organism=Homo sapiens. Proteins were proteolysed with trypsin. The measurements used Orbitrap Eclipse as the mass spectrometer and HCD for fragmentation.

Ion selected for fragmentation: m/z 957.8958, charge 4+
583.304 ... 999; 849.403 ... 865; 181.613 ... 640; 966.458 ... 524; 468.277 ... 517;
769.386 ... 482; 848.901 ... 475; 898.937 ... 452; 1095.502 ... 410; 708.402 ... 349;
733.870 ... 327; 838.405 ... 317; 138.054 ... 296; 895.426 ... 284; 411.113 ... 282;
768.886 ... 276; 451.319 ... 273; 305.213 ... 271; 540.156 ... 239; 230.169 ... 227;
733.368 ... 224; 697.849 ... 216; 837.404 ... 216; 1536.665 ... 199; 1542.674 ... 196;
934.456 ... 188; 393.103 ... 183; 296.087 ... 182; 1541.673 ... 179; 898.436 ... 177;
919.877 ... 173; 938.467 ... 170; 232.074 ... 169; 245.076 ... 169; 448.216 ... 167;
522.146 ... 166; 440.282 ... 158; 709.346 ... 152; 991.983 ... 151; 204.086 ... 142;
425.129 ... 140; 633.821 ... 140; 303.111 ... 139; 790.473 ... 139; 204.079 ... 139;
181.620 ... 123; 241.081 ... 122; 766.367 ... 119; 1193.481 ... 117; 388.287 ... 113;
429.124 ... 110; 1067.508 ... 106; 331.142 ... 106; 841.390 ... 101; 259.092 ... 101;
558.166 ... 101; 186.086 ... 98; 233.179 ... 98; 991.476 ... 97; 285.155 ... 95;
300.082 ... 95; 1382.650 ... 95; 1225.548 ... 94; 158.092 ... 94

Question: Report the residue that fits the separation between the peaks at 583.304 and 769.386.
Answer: The two peaks differ by 186.082; this matches tryptophan (W), residue mass 186.079.

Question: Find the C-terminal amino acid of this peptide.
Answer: Lysine (K)

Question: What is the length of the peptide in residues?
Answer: It has 26 residues.

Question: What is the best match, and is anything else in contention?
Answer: [+304.2071]-YDWS[+79.9663]GAEES[+79.9663]DDENAVC[+57.0215]AAQNC[+57.0215]QRPC[+57.0215]K[+304.2071], 99%

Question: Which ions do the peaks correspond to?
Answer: NA-CO internal = 158.092 | NA internal = 186.086 | C[+57.0215]A-CO internal = 204.079 | C[+57.0215]A internal = 232.074 | EE-H2O internal = 241.081 | DE internal = 245.076 | EE internal = 259.092 | NAV internal = 285.155 | C[+57.0215]AA internal = 303.111 | whole tag = 305.213 | AVC[+57.0215] internal = 331.142 | a1+ = 440.282 | y1+ = 451.319 | b1+ = 468.277 | b2+ = 583.304 | y7++ = 633.821 | y8++ = 697.849 | y3+ = 708.402 | y9++ = 733.368 | y9++ isotope = 733.870 | y10++ = 768.886 | b3+ = 769.386 | b4-H3PO4+ = 838.405 | y11++ = 848.901 | y11++ isotope = 849.403 | b5-H3PO4+ = 895.426 | y12++ = 898.436 | b6-H3PO4+ = 966.458 | b7-H3PO4+ = 1095.502 | b7+ = 1193.481

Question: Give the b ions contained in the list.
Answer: b1, b2, b3 and b7.